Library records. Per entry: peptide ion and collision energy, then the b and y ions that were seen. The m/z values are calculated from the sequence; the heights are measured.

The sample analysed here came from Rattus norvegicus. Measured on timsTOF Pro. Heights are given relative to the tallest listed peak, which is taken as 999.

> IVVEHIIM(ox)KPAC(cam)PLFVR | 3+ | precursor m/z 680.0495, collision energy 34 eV
274.187 160 y2
421.256 579 y3
441.271 366 b4
534.340 420 y4
578.330 946 b5
617.825 146 y10++
631.393 873 y5
674.367 539 y11++
691.414 999 b6
730.909 433 y12++
791.423 406 y6
799.439 353 y13++
804.498 300 b7
863.960 433 y14++
913.494 206 y15++
959.513 233 y8
963.029 353 y16++

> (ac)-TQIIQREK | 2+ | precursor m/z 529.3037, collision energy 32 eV
272.124 935 b2
385.208 639 b3
432.257 668 y3
498.292 256 b4
560.315 895 y4
626.351 441 b5
673.399 999 y5
786.483 720 y6

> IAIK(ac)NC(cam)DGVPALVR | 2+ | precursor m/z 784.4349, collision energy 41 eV
274.187 458 y2
298.213 252 b3
387.271 322 y3
458.309 271 y4
468.318 275 b4
555.361 999 y5
582.361 303 b5
654.430 243 y6
711.451 182 y7
742.392 154 b6
826.478 430 y8
857.419 89 b7
914.440 196 b8
986.509 392 y9
1013.508 439 b9
1100.552 471 y10
1270.657 42 y11
1294.682 103 b12

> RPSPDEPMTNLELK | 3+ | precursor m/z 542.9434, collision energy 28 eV
254.161 181 b2
341.193 438 b3
341.661 438 b6++
390.188 353 b7++
473.257 384 y8++
502.324 292 y4
553.273 661 b5
563.253 403 b10++
616.366 296 y5
682.315 999 b6
684.317 100 b12++
687.334 135 y12++
717.414 411 y6
779.368 150 b7
848.455 204 y7
910.409 273 b8
945.507 280 y8
1011.456 258 b9
1074.550 69 y9